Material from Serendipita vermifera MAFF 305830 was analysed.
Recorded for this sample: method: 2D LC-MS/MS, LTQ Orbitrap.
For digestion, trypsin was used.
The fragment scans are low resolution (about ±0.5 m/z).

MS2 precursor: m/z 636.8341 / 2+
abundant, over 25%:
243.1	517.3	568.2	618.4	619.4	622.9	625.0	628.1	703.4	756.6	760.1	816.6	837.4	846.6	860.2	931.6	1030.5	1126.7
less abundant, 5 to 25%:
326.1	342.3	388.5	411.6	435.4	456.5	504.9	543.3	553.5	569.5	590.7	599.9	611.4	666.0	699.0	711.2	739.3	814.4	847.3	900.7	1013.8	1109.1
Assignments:
y3 +QIK: 388.5
y4 +E: 517.3
y5 +W: 703.4
y6 +L: 816.6
y7 +D: 931.6
y8 +V: 1030.5
b2 +(cam)-GQ: 243.1
b3 +V: 342.3
b6 +DLW: 756.6
b9 +EQI: 1126.7
b5-NH3: 553.5
b6-NH3: 739.3
b8 or y8-NH3: 1013.8
parent-H2O^2+: 628.1
Peptide candidates:
  (cam)-GQVDLWEQIK: possible, 55%